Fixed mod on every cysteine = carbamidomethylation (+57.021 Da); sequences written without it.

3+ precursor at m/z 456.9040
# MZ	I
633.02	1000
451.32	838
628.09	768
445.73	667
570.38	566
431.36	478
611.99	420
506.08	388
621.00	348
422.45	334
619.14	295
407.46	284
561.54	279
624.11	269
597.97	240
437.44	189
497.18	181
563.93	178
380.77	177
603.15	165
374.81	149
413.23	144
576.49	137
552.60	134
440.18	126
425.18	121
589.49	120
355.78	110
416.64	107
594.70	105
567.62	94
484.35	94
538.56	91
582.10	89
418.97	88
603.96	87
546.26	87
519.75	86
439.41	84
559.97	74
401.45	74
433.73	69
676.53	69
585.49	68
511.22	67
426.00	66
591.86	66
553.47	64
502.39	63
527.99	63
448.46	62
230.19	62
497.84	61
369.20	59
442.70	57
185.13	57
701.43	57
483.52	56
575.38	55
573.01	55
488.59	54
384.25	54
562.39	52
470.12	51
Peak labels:
m/z 437.44: y7^2+
m/z 506.08: y8^2+ +H
m/z 570.38: y9^2+ +E
m/z 380.77: y9^3+
m/z 628.09: y10^2+ +D
m/z 230.19: b2 +ND
m/z 519.75: b8^2+
m/z 576.49: b9^2+ +L
m/z 611.99: b10^2+ +A
m/z 451.32: precursor-18^3+
Top hit: NDEHTRRELAK
Chance of being right: 99%
Modified residues: none; Elemental formula: C55H93N21O20; Calculated mass: 1367.6906 Da; Explained intensity: 31%; Cleavages seen: 7 of 10; Measured neutral mass: 1367.690 Da

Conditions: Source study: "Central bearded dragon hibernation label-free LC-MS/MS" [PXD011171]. The sample is from Pogona vitticeps. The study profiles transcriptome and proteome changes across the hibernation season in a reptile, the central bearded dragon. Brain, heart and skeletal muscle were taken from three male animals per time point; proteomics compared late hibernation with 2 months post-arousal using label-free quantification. Proteolysis: trypsin. The instrument used was Orbitrap Fusion Lumos. Fragment tolerance: 0.5 m/z.